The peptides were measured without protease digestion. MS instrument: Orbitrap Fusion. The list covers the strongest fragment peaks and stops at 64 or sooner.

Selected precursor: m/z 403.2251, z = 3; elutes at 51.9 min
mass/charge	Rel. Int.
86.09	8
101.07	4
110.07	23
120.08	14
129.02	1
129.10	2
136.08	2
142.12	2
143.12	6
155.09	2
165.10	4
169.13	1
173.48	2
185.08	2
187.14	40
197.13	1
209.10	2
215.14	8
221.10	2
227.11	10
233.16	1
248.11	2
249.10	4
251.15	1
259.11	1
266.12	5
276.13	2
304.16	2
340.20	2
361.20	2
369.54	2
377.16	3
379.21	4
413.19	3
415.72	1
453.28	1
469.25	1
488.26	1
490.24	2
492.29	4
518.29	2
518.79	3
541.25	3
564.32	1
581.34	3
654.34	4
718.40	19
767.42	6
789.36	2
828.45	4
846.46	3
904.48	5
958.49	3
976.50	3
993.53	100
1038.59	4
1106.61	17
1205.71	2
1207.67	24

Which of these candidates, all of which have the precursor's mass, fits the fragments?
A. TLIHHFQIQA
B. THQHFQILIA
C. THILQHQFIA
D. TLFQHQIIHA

D, sequence TLFQHQIIHA. Match counts for b and y ions: 3 for A, 1 for B, 1 for C and 9 for D.

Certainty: confident, 99%
Annotation:
993.53 → y8
187.14 → a2
110.07 → Imm-H
718.40 → y6
1106.61 → y9
120.08 → Imm-F
227.11 → y2
86.09 → Imm-L/I
215.14 → b2
266.12 → internal QH
101.07 → Imm-Q
379.21 → internal HQI
492.29 → internal HQII
541.25 → internal FQHQ
976.50 → y8-NH3
846.46 → y7
413.19 → internal FQH
581.34 → y5
276.13 → internal FQ
209.10 → y2-H2O
340.20 → y3
369.54 → y9^3
251.15 → internal IH
197.13 → b2-H2O
453.28 → y4
564.32 → y5-NH3